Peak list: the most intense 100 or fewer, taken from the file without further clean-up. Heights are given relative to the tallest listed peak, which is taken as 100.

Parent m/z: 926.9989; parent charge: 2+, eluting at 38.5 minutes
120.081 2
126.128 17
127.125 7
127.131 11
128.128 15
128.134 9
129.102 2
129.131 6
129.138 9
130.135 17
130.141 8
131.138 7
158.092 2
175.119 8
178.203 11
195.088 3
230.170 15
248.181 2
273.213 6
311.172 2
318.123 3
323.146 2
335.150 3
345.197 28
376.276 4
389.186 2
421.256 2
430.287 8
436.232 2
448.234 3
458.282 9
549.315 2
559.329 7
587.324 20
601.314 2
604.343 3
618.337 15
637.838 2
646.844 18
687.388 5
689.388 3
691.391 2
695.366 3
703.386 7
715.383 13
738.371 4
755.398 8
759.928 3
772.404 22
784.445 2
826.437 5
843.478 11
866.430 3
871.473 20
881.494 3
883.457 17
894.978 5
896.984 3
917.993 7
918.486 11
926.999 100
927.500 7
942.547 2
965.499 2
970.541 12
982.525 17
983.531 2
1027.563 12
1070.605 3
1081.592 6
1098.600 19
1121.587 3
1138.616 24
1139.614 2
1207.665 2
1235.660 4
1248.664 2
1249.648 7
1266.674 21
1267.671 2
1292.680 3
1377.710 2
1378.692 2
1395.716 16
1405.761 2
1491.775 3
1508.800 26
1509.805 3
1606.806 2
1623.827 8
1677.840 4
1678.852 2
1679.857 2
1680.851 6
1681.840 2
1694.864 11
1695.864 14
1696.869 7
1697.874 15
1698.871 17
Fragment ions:
126.128: reporter
127.125: reporter
127.131: reporter
128.128: reporter
128.134: reporter
129.131: reporter
129.138: reporter
130.135: reporter
130.141: reporter
131.138: reporter
158.092: y1-NH3
175.119: y1
195.088: int(HG)
230.170: tag ion
318.123: y2-NH3
323.146: int(GAHG)
335.150: y2
345.197: b1
421.256: int(HGLL)
430.287: a2
448.234: y3
458.282: b2
559.329: a3
587.324: b3
601.314: y5-NH3
618.337: y5
637.838: b11-H2O^2
646.844: b11^2
687.388: a4
703.386: b12^2
715.383: b4
738.371: y6-NH3
755.398: y6
759.928: b13^2
772.404: b5
826.437: y7
843.478: a6
866.430: y8-NH3
871.473: b6
883.457: y8
917.993: prec-H2O^2
918.486: prec-NH3^2
926.999: prec^2
927.500: prec^2 M+1
942.547: a7
965.499: y9-NH3
970.541: b7
982.525: y9
983.531: y9 M+1
1027.563: b8
1070.605: a9
1081.592: y10
1098.600: b9
1121.587: y11-NH3
1138.616: y11
1139.614: y11 M+1
1207.665: a10
1235.660: b10
1249.648: y12-NH3
1266.674: y12
1267.671: y12 M+1
1292.680: b11
1377.710: y13-H2O
1378.692: y13-NH3
1395.716: y13
1405.761: b12
1491.775: y14-NH3
1508.800: y14
1509.805: y14 M+1
Assignment: (tmt)-DLEQGVVGAHGLLC(cam)R
Match confidence: very high
Also possible: none close
PTMs: a TMT 6/10/11-plex tag on the N-terminus and carbamidomethylation on C14; Elemental formula: C76[13C]4H134N23[15N]O24S; Calculated mass: 1851.9828 Da; Precursor error: +0.2 ppm; Explained intensity: 82%; Bonds covered: 14 of 14; From protein: Glyoxylate reductase/hydroxypyruvate reductase (Grhpr, Q91Z53); Protein positions: 44-58; Residues whose order the peaks leave open: none

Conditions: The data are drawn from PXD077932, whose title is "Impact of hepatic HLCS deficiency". This one is from Mus musculus. Sample details: run type: fraction series; material: liver; genotype: Hlcs floxed; time: 24 h fasted; tmt mix: eGFP-injected control and iCre-injected Hlcs liver knockout; fraction: 1. Enzymatic digestion was performed using trypsin. Spectra from Orbitrap Fusion Lumos, fragmentation method HCD.